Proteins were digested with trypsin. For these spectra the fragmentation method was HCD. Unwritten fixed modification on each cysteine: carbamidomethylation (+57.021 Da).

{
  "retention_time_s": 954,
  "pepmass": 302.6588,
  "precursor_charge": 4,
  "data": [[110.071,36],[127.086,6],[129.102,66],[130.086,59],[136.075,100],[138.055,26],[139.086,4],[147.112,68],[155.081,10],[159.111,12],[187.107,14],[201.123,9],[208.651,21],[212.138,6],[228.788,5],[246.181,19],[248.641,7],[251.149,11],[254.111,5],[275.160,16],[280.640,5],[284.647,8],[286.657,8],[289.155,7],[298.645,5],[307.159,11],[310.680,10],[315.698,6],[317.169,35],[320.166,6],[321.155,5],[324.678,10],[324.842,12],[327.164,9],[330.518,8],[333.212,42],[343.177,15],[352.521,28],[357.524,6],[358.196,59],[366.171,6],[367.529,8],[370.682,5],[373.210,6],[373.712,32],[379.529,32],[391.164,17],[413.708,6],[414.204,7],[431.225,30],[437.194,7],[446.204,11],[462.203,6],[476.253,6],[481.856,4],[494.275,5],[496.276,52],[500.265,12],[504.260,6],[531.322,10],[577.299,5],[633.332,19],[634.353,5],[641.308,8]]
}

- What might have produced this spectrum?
  1. AM(ox)KDIHYSVK (prob. 0.99)

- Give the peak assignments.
    136.075 immonium Y
  147.112 y1
  129.102 y1-H2O
  130.086 y1-NH3
  496.276 y4
  333.212 y3
  110.071 immonium H
  317.169 y5++
  379.529 y9+++
  373.712 y6++
  431.225 y7++
  246.181 y2
  633.332 y5
  391.164 M(ox)KD internal
  187.107 SV internal
  159.111 SV-CO internal
  251.149 IH internal
  155.081 b2-CH4SO
  330.518 y8+++
  286.657 p-CH4SO++++
  248.641 y4++
  462.203 b4

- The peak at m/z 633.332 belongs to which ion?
  The ion at m/z 633.332 is y5, corresponding to the last 5 residues (HYSVK), charge 1+.

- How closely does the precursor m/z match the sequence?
  Referenced to the computed m/z of 302.6589, the error is -0.5 ppm.